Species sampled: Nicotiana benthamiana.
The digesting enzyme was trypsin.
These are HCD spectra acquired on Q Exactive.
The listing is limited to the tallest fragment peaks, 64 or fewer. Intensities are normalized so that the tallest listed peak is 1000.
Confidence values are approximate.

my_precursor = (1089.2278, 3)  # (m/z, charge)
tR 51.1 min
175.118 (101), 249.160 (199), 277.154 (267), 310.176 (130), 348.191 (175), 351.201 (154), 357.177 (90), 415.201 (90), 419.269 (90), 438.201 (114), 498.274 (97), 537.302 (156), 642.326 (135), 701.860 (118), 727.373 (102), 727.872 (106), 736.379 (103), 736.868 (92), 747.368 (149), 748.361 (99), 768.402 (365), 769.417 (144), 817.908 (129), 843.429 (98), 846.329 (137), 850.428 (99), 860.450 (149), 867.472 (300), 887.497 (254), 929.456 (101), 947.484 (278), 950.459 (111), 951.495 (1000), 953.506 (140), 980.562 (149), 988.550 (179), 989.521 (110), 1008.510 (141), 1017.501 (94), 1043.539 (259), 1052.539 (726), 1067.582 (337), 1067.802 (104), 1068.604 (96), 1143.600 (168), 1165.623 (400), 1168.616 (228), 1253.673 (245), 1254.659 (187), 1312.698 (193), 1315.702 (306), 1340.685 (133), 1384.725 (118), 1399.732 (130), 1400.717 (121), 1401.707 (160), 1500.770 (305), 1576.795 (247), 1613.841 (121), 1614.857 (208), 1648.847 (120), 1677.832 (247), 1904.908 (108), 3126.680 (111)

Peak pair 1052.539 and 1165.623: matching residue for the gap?
The distance between the peaks is 113.084, which fits the residue mass of leucine or isoleucine (L/I), 113.084.

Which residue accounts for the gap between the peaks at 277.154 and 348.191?
The gap comes to 71.037. The residue that fits is alanine (A), residue mass 71.037.

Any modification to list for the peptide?
Yes. The peptide carries the following: oxidation on M25.

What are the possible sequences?
* YIAVGNEISPVTGTSYLTSFLTPAM[Oxidation]VNIYK [almost certain]

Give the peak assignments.
310.176 (y2); 537.302 (y4); 951.495 (y8); 1052.539 (y9); 1165.623 (y10); 1312.698 (y11); 1399.732 (y12); 1500.770 (y13); 1613.841 (y14); 277.154 (b2); 348.191 (b3); 747.368 (b7); 860.450 (b8); 947.484 (b9); 1143.600 (b11); 887.497 (y8-CH4SO); 988.550 (y9-CH4SO); 1401.707 (y26-NH3++); 843.429 (b8-NH3); 929.456 (b9-H2O); 1384.725 (b14-H2O); 249.160 (a2); 357.177 (internal-NEI); 415.201 (internal-PAM[Oxidation]V); 642.326 (internal-PAM[Oxidation]VNI); 1614.857 (y14 13C)

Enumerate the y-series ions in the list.
y2, y4, y8, y9, y10, y11, y12, y13 and y14.

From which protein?
Glucan endo-1,3-beta-glucosidase, basic vacuolar isoform GGIB50 (P23546, Nicotiana tabacum), residues 122 to 151 (other genes whose proteins hold it: 4).

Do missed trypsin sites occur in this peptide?
It has none.

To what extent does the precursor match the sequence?
Since the calculated m/z is 1089.2282, the error works out to -0.4 ppm.